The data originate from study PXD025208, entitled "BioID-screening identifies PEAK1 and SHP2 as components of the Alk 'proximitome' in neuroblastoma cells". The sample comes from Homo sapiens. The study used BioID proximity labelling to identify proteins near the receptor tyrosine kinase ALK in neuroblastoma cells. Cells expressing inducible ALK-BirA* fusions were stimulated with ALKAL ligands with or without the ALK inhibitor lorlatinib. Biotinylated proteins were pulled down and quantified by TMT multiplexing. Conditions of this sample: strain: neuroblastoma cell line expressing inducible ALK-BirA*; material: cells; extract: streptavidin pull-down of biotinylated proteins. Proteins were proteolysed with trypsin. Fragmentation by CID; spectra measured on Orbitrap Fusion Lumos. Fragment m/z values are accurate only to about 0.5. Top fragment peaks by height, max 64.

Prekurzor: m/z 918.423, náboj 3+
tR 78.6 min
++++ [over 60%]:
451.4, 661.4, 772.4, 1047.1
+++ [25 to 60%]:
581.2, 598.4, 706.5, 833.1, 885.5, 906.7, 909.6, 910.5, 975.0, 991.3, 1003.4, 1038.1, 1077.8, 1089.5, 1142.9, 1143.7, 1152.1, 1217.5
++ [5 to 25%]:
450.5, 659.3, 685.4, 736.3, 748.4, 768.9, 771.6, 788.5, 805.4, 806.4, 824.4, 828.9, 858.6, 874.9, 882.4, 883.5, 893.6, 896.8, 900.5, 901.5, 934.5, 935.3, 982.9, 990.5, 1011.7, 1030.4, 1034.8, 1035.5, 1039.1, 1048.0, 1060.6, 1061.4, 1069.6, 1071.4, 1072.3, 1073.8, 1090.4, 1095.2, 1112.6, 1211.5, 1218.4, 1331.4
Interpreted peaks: 451.4 y1+; 598.4 y2+; 685.4 y3+; 772.4 y4+; 885.5 y5+; 768.9 y10++; 833.1 y11++; 882.4 y12++; 1112.6 y16++; 659.3 b6+; 1089.5 b10+; 1217.5 b11+; 1152.1 b20++; 1071.4 b10-H2O+; 1069.6 b19-H2O++; 990.5 y14++ or b9+; 1072.3 b10-H2O+ 13C; 1090.4 b10+ 13C; 1218.4 b11+ 13C
Putative peptide: NQDATEDTDVQNMNEYLSSFK(+304.21)
Probability correct: 99%
Not ruled out: none in contention
Modified residues: a TMTpro tag on K21 | Elemental formula: C109[13C]7H178N28[15N]2O45S | Monoisotopic mass: 2752.2459 Da | Bond coverage: 10 of 20 | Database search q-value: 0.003 | Organism: Homo sapiens | Stretches of unproven order: N1-T5, D7-D9, N12-Y16